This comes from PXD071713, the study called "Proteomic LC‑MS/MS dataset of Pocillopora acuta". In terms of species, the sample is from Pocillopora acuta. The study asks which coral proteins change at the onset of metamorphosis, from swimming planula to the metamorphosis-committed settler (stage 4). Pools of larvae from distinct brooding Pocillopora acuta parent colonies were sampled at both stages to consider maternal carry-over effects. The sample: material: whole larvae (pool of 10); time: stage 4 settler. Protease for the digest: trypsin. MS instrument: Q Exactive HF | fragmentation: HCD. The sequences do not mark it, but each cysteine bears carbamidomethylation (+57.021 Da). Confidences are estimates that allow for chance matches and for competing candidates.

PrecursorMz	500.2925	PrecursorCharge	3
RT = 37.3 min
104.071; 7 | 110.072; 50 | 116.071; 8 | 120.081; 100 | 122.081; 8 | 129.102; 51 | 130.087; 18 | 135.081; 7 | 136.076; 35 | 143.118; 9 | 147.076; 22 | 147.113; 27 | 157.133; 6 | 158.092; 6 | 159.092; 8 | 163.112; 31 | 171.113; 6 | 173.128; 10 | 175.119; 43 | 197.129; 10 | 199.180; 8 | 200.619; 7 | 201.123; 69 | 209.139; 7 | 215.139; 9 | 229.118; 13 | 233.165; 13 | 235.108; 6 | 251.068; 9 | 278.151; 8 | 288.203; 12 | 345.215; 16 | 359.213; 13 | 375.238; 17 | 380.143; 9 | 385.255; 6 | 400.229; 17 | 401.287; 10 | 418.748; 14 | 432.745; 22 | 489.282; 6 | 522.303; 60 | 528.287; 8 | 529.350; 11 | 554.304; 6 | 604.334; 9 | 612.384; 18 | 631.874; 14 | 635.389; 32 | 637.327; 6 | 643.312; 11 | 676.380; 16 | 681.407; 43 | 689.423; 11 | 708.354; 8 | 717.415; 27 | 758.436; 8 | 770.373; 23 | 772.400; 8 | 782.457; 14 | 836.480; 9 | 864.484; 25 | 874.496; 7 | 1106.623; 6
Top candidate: HVRPGGLFIFSIR
Assignment confidence: very strong, 99%
PTMs: none; Calculated monoisotopic mass: 1497.8569 Da; Mass error: -0.8 ppm; Explained intensity: 54%; Backbone bonds with an ion: 9 of 12; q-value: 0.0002; Protein match: Methyltransferase domain-containing protein (pdam_00001632, A0A3M6U528)
Fragment ions: 110.072: immonium H; 120.081: immonium F; 143.118: internal GL-CO; 158.092: y(1)-NH3; 171.113: internal GL; 173.128: internal SI-CO; 175.119: y(1); 201.123: internal SI; 209.139: a(2); 235.108: internal FS; 288.203: y(2); 359.213: b(7) 2+; 375.238: y(3); 432.745: b(8) 2+; 522.303: y(4); 554.304: b(10)-NH3 2+; 604.334: b(6); 631.874: y(11) 2+; 635.389: y(5); 681.407: y(12) 2+; 689.423: a(7); 717.415: b(7); 782.457: y(6); 864.484: b(8)